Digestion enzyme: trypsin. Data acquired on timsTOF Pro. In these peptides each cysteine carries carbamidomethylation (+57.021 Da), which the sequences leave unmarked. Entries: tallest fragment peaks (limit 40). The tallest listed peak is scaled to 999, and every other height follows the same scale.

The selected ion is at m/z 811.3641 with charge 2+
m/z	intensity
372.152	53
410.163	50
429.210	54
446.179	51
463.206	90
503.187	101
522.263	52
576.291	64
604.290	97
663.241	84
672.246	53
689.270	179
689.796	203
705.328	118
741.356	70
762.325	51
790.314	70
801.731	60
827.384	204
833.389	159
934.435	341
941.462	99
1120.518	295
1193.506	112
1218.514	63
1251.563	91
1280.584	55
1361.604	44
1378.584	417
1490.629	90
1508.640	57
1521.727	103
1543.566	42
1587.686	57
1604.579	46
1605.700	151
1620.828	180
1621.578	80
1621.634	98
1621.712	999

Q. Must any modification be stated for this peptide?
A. No, none to report.

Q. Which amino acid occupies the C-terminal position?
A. Arginine, symbol R.

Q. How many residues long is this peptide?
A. Number of residues: 13.

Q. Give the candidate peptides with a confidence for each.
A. GNAQMWTQEIQCR
Posterior probability: 99%
Alternative assignments: none

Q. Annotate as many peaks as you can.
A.
1621.712  parent
934.435  y7
1120.518  y8
833.389  y6
705.328  y5
1251.563  y9
463.206  y3
576.291  y4
446.179  y3-NH3
1361.604  y10-H2O